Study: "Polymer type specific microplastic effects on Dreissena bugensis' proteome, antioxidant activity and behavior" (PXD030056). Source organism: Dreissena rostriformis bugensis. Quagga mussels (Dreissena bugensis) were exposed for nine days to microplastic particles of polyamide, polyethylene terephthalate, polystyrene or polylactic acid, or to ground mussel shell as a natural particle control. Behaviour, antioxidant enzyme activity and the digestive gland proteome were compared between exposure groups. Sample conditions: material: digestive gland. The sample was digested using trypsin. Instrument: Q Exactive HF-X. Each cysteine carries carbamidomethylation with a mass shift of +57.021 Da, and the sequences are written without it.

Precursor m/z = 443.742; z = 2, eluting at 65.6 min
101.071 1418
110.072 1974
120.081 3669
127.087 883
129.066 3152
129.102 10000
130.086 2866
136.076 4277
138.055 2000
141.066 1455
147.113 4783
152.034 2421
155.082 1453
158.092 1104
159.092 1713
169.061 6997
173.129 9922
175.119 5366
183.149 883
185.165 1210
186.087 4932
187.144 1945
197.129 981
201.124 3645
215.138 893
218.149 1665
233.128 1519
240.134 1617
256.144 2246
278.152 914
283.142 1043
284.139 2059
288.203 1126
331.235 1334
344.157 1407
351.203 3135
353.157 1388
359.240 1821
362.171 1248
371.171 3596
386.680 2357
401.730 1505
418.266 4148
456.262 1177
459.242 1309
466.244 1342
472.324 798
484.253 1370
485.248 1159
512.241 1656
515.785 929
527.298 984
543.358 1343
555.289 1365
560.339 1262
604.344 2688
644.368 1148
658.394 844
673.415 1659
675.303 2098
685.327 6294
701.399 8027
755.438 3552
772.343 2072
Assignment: GQPWSLAK
Probability: 99%
Modified residues: none
Elemental formula: C41H63N11O11
Share of listed intensity explained: 42%
Backbone bonds with an ion: 6 of 7
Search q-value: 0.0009
From protein: Oxaloacetate tautomerase FAHD1, mitochondrial (DPMN_168173, A0A9D4IWZ7)
Position in protein: 111-118
Precursor neutral mass: 885.469 Da
Residues the ladder does not order: G1-Q2
Matched peaks:
101.071  imm(Q)
129.102  y1-H2O
130.086  y1-NH3
147.113  y1
158.092  a2
159.092  imm(W)
169.061  b2-NH3
186.087  b2
201.124  y2-NH3
218.149  y2
283.142  b3
331.235  y3
351.203  y6^2+
371.171  int PWS
418.266  y4
484.253  int PWSL
555.289  int PWSLA
604.344  y5
701.399  y6